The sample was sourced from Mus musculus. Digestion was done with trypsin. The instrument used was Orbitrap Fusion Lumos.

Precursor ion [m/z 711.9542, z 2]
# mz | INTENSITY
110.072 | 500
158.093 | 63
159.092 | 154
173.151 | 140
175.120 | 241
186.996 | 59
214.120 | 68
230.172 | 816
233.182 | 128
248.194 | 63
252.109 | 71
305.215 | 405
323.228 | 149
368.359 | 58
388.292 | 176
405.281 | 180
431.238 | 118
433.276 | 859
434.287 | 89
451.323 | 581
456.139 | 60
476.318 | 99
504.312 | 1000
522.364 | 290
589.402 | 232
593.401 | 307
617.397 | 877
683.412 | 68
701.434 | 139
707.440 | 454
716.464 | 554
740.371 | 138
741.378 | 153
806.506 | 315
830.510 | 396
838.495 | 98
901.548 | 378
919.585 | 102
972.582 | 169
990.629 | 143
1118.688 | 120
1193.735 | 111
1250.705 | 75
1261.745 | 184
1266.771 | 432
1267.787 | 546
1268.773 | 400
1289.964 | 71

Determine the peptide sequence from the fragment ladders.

The neutral mass is 1421.894 Da for the 2+ precursor at m/z 711.9542.

y ions: C-terminus first, starting mass water plus a proton (19.018):
y1 451.323: +432.305 = K(+304.21)
y2 522.364: +71.041 = A
y3 593.401: +71.037 = A
y4 707.440: +114.039 = N
y5 806.506: +99.066 = V
y6 919.585: +113.079 = L/I
y7 990.629: +71.044 = A
Last y ion to MH+: 432.27 = Q with the terminal +304.21

b ions read from the N-terminal end; the starting point is a proton (1.007):
b1 433.276: +432.269 = Q with the terminal +304.21
b2 504.312: +71.036 = A
b3 617.397: +113.085 = L/I
b4 716.464: +99.067 = V
b5 830.510: +114.046 = N
b6 901.548: +71.038 = A
b7 972.582: +71.034 = A
Gap from the last b ion to MH+ - H2O: 432.31 = K(+304.21)

Sequence matched: (tmtpro)-QAIVNAAK(tmtpro) (theoretical mass 1421.885 Da). These steps cannot tell L from I.

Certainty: 99%
Marked peaks:
  451.323 y1 +K(tmtpro)
  522.364 y2 +A
  593.401 y3 +A
  707.440 y4 +N
  806.506 y5 +V
  919.585 y6 +I
  990.629 y7 +A
  433.276 b1 +(tmtpro)-Q
  504.312 b2 +A
  617.397 b3 +I
  716.464 b4 +V
  830.510 b5 +N
  901.548 b6 +A
  972.582 b7 +A
  405.281 a1
  476.318 a2
  589.402 a3
  214.120 VN internal
  305.215 whole tag